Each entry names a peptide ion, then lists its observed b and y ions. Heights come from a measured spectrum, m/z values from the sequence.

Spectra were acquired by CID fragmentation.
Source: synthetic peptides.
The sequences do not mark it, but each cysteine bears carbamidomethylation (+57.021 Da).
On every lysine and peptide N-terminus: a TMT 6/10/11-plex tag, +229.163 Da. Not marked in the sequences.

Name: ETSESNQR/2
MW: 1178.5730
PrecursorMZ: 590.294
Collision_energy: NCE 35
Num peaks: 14
175.119 5 y1
303.178 6 y2
359.213 31 b1
417.220 4 y3
460.260 18 b2
504.252 86 y4
547.292 23 b3
633.295 7 y5
676.335 100 b4
720.327 20 y6
763.367 27 b5
821.375 58 y7
877.410 32 b6
1005.469 31 b7

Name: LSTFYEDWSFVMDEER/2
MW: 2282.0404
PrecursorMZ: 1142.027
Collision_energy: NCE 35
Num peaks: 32
343.254 6 b1
430.286 6 b2
433.204 16 y3
506.724 3 y8++
531.334 10 b3
548.231 3 y4
599.763 6 y9++
657.277 3 y10++
678.402 18 b4
679.272 12 y5
778.340 6 y6
841.466 18 b5
876.864 3 y13++
925.408 13 y7
927.388 4 y14++
970.508 25 b6
1012.440 18 y8
1085.535 100 b7
1198.520 82 y9
1271.615 10 b8
1313.547 22 y10
1358.647 12 b9
1442.589 7 y11
1505.715 6 b10
1604.783 13 b11
1605.653 21 y12
1735.824 4 b12
1752.721 12 y13
1850.851 13 b13
1853.769 6 y14
1940.801 12 y15
1979.893 1 b14

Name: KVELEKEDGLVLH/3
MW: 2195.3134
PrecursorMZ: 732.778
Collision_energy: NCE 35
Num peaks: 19
269.161 3 y2
368.229 1 y3
408.273 1 b3++
529.337 1 b5++
538.335 7 y5
570.335 1 y8++
587.428 5 b1
653.362 1 y6
686.497 1 b2
691.398 2 y10++
707.965 3 b6++
772.487 5 b7++
815.539 2 b3
830.000 52 b8++
858.511 4 b9++
915.053 28 b10++
964.587 59 b11++
1021.129 100 b12++
1057.666 2 b5

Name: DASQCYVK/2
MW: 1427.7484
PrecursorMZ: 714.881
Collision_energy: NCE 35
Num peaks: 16
345.197 68 b1
376.276 90 y1
416.234 43 b2
463.752 1 y5++
475.344 45 y2
503.266 28 b3
542.787 3 y7++
631.325 42 b4
638.407 46 y3
791.356 52 b5
798.438 54 y4
926.497 37 y5
954.419 64 b6
1013.529 63 y6
1053.487 100 b7
1084.566 78 y7

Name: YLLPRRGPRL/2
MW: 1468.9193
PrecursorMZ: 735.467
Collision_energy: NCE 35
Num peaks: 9
393.234 1 b1
442.277 2 y4
506.318 1 b2
543.343 1 b7++
598.378 2 y5
619.402 3 b3
669.920 100 b9++
872.556 2 b5
1028.657 2 b6

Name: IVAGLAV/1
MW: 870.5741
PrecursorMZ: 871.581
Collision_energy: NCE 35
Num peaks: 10
302.207 3 y3
343.254 19 b1
359.229 7 y4
430.266 2 y5
442.323 18 b2
513.360 35 b3
529.334 12 y6
570.381 10 b4
683.465 47 b5
754.502 100 b6